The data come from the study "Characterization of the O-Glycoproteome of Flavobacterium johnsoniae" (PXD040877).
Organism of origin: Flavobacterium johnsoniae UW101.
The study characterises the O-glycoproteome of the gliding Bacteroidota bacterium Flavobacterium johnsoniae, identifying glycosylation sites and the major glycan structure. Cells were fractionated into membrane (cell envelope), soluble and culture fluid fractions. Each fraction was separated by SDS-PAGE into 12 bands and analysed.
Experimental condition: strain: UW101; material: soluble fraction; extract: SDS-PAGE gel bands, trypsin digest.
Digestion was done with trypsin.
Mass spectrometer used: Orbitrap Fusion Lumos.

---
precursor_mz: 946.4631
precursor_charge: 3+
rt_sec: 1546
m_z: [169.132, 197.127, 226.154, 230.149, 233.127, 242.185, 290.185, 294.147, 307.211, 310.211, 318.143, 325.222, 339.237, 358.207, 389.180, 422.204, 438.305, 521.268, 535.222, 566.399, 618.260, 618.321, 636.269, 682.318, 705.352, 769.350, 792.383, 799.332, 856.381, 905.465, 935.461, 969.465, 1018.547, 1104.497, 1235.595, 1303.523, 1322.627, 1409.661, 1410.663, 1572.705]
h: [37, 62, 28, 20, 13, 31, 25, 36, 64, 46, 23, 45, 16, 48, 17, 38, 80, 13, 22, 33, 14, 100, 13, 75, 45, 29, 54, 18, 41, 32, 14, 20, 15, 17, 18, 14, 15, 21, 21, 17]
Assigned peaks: 226.154 -> b2, 230.149 -> y2-CH4SO, 294.147 -> y2, 307.211 -> b3-H2O, 310.211 -> int PVL, 318.143 -> int PYG, 325.222 -> b3, 339.237 -> int LKP, 358.207 -> y4-CH4SO, 389.180 -> int PYGA, 422.204 -> y4, 438.305 -> b4, 521.268 -> y5-CH4SO, 535.222 -> int PGENH, 566.399 -> b5, 618.321 -> y6-CH4SO, 636.269 -> int PGENHT, 682.318 -> y6, 705.352 -> y7-CH4SO, 769.350 -> y7, 792.383 -> y8-CH4SO, 856.381 -> y8, 905.465 -> y9-CH4SO, 969.465 -> y9, 1018.547 -> y10-CH4SO, 1235.595 -> y12-CH4SO, 1322.627 -> y13-CH4SO, 1409.661 -> y14-CH4SO, 1410.663 -> y14-CH4SO 13C
Best candidate: KPVLKPGENHTYSSGC(cam)LLSSPYGAM(ox)K
Match confidence: 0.90
Mods: carbamidomethylation on C16 and oxidation on M25
Elemental formula: C124H197N33O39S2
Monoisotopic mass: 2836.3888 Da
Matched intensity: 80%
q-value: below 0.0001
From protein: ApaG domain protein (Fjoh_1758, A5FJ35)
Protein's organism: Flavobacterium johnsoniae
Measured neutral mass: 2836.367 Da
Stretches of unproven order: K1-P2, P6-L17, P21-Y22, G23-A24, M25-K26